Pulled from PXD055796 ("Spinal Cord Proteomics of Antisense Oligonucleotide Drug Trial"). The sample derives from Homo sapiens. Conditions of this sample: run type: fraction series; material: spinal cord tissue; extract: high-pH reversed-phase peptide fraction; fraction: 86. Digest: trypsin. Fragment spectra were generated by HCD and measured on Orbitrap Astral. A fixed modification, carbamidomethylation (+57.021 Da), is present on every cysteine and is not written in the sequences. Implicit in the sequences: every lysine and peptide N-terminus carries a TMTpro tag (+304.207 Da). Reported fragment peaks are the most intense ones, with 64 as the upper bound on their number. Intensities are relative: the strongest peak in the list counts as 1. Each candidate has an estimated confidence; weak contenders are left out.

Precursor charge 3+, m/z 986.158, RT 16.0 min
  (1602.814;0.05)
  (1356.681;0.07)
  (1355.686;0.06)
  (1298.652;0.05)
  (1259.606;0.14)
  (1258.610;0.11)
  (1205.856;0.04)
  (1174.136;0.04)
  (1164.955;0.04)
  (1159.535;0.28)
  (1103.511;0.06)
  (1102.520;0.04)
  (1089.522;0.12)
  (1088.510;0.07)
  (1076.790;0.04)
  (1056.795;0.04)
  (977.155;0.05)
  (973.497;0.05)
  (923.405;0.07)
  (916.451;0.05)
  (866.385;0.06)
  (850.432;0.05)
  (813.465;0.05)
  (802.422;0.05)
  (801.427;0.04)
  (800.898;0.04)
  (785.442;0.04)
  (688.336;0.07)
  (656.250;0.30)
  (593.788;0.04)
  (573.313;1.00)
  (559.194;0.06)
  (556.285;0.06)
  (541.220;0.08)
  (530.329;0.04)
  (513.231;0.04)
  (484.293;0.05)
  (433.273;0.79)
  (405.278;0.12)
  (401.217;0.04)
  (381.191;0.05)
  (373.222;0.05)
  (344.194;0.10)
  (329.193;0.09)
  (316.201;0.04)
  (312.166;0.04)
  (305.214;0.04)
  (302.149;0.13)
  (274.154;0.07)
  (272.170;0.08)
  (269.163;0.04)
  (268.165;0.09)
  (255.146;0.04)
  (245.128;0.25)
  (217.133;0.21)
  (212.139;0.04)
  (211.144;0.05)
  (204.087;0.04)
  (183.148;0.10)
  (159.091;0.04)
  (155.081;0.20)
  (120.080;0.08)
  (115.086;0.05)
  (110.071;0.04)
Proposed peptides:
1. QPPWCDPLGPFVVGGEDLDPFGPR (almost certain, 99%)
Modified residues: only the fixed ones | Bonds covered: 16 of 23 | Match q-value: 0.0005 | Protein's organism: Homo sapiens | Residues the ladder does not order: P3-W4, P7-L8, P10-V12, G15-E16, P20-F21, P23-R24
Matched peaks:
mz,ion
272.170,y2
329.193,y3
573.313,y5
688.336,y6
801.427,y7
401.217,y7²⁺
916.451,y8
1102.520,y10
1159.535,y11
1258.610,y12
433.273,b1
530.329,b2
813.465,b4
973.497,b5
1088.510,b6
1298.652,b8
1355.686,b9
255.146,y2-NH3
312.166,y3-NH3
556.285,y5-NH3
405.278,a1
155.081,int(GP)
183.148,int(PL-CO)
211.144,int(PL)
217.133,int(PF-CO)
245.128,int(PF)
268.165,int(PLG)
302.149,int(GPF)
344.194,int(PFV)
381.191,int(PPW)
541.220,int(PPWC)
559.194,int(PWCD)
656.250,int(PPWCD)
120.080,imm. F
159.091,imm. W
305.214,tag ion
1259.606,y12 M+1
1356.681,b9 M+1